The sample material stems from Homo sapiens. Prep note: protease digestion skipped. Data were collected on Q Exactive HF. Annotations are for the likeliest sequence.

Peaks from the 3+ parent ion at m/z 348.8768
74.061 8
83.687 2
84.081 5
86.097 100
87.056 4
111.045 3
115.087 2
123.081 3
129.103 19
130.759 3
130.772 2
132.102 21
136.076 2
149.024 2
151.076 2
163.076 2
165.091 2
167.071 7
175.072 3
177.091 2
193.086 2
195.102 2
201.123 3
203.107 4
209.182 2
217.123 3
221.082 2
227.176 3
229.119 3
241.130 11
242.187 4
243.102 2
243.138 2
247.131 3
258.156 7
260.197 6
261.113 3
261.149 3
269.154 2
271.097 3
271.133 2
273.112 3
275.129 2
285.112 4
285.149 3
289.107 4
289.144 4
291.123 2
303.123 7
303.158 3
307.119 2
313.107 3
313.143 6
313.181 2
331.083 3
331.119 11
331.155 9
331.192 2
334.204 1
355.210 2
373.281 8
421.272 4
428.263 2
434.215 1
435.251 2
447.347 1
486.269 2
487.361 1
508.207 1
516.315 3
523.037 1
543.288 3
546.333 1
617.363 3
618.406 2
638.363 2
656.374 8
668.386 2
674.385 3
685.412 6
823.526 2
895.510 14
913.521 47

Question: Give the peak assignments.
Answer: 86.097 = imm(L/I); 913.521 = b8; 132.102 = y1; 895.510 = b8-H2O; 241.130 = b2-NH3; 656.374 = y6-H2O; 74.061 = a1; 258.156 = b2; 685.412 = b6; 247.131 = y2; 229.119 = y2-H2O; 516.315 = y4; 674.385 = y6; 617.363 = y5; 428.263 = b4; 668.386 = b6-NH3; 486.269 = TRLD internal; 334.204 = b6-H2O++

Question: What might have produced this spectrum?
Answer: TRLGTRLDL
Confidence: very high

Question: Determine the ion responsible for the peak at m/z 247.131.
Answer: The identity of the m/z 247.131 peak is y2: the last 2 residues (DL), charge 1+.

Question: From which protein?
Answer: Single-strand DNA endonuclease ASTE1 (ASTE1, Q2TB18), residues 528 to 536.

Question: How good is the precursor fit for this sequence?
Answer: Using the theoretical m/z of 348.8769, one obtains an error of -0.2 ppm.

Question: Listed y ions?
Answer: y1, y2, y4, y5 and y6.